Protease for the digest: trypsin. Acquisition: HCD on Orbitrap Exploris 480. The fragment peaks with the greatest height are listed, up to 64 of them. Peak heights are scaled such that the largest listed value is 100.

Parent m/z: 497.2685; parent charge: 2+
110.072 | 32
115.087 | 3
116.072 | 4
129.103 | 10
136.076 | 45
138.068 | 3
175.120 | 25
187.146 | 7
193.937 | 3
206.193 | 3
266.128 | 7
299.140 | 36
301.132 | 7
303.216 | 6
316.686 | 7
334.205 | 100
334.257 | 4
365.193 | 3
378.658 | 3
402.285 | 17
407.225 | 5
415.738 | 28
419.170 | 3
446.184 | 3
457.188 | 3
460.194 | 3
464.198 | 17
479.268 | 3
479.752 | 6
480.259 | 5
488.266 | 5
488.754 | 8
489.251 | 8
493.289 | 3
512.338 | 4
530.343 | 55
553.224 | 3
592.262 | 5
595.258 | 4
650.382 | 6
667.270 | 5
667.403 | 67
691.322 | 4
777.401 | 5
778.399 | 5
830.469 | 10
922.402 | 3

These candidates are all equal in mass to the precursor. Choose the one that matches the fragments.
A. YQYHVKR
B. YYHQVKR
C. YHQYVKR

Option: B; peptide: YYHQVKR.

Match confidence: 99%
Fragment matches: y(5)²⁺ 334.205, y(5) 667.403, y(4) 530.343, immonium Y 136.076, a(2) 299.140, immonium H 110.072, y(6)²⁺ 415.738, y(1) 175.120, b(3) 464.198, y(3) 402.285, y(6) 830.469, p-NH3²⁺ isotope 489.251, p-NH3²⁺ 488.754, int. HQ 266.128, int. YH 301.132, y(2) 303.216, y(5)-NH3 650.382, y(6)-NH3²⁺ 407.225, b(4) 592.262, p-H2O²⁺ 488.266, b(5) 691.322, b(3)-H2O 446.184, int. HQVK 493.289, int. HQV 365.193